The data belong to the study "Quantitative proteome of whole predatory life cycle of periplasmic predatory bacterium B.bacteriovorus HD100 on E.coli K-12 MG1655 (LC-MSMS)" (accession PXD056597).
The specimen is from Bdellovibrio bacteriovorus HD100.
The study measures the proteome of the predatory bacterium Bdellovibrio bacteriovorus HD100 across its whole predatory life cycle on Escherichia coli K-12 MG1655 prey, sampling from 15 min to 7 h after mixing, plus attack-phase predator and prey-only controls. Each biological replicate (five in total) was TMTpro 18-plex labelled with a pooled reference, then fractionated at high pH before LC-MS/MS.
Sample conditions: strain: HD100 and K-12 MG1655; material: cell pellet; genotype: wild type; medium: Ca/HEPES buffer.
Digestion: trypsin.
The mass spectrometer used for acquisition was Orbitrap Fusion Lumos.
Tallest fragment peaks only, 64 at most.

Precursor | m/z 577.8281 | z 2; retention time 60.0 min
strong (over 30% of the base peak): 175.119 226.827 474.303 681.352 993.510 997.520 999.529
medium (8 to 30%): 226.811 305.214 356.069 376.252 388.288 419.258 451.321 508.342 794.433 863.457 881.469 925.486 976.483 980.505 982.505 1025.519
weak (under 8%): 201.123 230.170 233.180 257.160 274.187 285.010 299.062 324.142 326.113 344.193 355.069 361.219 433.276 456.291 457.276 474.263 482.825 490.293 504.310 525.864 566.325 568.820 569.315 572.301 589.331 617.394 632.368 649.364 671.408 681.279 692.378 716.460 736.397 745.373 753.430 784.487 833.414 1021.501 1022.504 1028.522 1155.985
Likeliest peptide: [+304.2071]-NFDLSVR [99%]
Formula: C45[13C]7H84N12[15N]2O15
Taxon: Bdellovibrio bacteriovorus
Measured neutral mass: 1153.642 Da
Order not shown by the fragments: none
Peak annotations:
y4	474.30
b3	681.35
y1	175.12
b5	881.47
b4	794.43
b5-H2O	863.46
b1	419.26
whole tag	305.21
y4-NH3	457.28
y3	361.22
y3-NH3	344.19
precursor-NH3^2	569.32
b2	566.33
y6	736.40
y4-H2O	456.29
y2-NH3	257.16
y5-NH3	572.30
y2	274.19
y5	589.33
precursor-H2O^2	568.82